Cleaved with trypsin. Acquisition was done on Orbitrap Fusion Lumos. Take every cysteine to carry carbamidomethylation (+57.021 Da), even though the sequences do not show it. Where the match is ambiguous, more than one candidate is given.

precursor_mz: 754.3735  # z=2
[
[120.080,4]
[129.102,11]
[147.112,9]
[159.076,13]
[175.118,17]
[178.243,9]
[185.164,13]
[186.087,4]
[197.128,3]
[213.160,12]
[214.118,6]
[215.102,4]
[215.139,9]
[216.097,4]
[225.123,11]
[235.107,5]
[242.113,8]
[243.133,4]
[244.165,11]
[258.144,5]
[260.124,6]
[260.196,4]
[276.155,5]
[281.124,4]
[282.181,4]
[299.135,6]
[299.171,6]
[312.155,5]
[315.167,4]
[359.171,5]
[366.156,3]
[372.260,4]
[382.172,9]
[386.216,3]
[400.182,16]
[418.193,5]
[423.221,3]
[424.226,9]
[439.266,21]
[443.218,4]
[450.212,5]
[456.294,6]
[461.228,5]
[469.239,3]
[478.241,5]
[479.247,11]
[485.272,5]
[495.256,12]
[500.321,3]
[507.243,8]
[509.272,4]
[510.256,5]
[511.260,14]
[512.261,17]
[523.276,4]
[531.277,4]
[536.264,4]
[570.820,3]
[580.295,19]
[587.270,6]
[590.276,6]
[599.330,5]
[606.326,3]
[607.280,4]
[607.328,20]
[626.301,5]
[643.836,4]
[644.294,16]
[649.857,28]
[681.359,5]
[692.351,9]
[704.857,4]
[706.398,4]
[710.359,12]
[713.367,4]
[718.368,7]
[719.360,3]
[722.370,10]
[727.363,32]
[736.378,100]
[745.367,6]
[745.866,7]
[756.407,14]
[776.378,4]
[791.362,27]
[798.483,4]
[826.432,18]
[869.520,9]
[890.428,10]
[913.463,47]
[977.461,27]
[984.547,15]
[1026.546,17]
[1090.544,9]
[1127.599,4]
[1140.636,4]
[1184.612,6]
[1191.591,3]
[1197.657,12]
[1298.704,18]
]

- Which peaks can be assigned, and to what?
  m/z 175.12: y1
m/z 450.21: y3
m/z 587.27: y4
m/z 644.29: y5
m/z 791.36: y6
m/z 890.43: y7
m/z 977.46: y8
m/z 1090.54: y9
m/z 1191.59: y10
m/z 159.08: b2
m/z 260.12: b3
m/z 418.19: b5
m/z 531.28: b6
m/z 386.22: y3-CH4SO
m/z 523.28: y4-CH4SO
m/z 580.30: y5-CH4SO
m/z 727.36: y6-CH4SO
m/z 826.43: y7-CH4SO
m/z 913.46: y8-CH4SO
m/z 1026.55: y9-CH4SO
m/z 1127.60: y10-CH4SO
m/z 1184.61: y11-CH4SO
m/z 242.11: b3-H2O
m/z 299.14: b4-H2O
m/z 400.18: b5-H2O
m/z 722.37: prec-CH4SO++
m/z 745.37: prec-H2O++
m/z 120.08: imm F
m/z 745.87: prec-H2O++ M+1

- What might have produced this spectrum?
  TGTGTLSVFGHQM[+15.9949]R (confidence 0.90)